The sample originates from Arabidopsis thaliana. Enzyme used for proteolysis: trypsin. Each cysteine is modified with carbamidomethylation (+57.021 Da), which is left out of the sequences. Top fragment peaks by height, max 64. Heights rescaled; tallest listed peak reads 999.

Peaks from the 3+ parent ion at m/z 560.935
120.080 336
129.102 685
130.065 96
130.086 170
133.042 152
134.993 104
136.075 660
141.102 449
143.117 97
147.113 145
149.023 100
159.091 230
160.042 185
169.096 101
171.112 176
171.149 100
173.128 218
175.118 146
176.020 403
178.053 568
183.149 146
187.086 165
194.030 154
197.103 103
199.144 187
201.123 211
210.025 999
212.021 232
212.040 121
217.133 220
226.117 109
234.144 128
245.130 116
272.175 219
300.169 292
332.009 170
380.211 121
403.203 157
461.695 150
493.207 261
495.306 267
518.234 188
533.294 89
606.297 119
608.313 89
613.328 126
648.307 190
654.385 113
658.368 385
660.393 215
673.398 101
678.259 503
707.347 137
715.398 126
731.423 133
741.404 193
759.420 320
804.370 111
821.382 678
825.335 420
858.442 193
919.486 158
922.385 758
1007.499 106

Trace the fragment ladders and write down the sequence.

At charge 3+, a precursor m/z of 560.935 gives a neutral mass of 1679.783 Da.

The y series is read from the C-terminus and starts from water plus a proton (19.018):
y1 175.118: +156.100 = R
y3 403.203: +228.085 = perhaps M + P, or N + N (order unknown)
y4 518.234: +115.031 = D
y5 678.259: +160.025 = C(+57.02)
y6 825.335: +147.076 = F
y7 922.385: +97.050 = P
From: last y ion; to: whole peptide (MH+); difference: 758.41 = a gap that this step does not resolve

Starting from a proton (1.007), the b series reads from the N-terminus:
b(n) 495.306: +494.299 = a gap that this step does not resolve
b(n) 658.368: +163.062 = Y
b(n) 759.420: +101.052 = T

The steps fix {494.299}YTPFCD{228.085}R, where a mass stands for residues that they leave open.

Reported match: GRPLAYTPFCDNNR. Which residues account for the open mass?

494.299 Da is GRPLA, whose residues add up to 494.297.
228.085 Da is NN, whose residues add up to 228.086.
Total: 1679.784 Da calculated, 1679.783 Da from the precursor.

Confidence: 99%
Annotated peaks:
120.08: imm. F
133.04: imm. C(cam)
136.08: imm. Y
175.12: y1
197.10: b2-NH3
380.21: b7++
403.20: y3
461.70: y7++
495.31: b5
518.23: y4
658.37: b6
678.26: y5
731.42: a7
741.40: b7-H2O
759.42: b7
825.34: y6
922.39: y7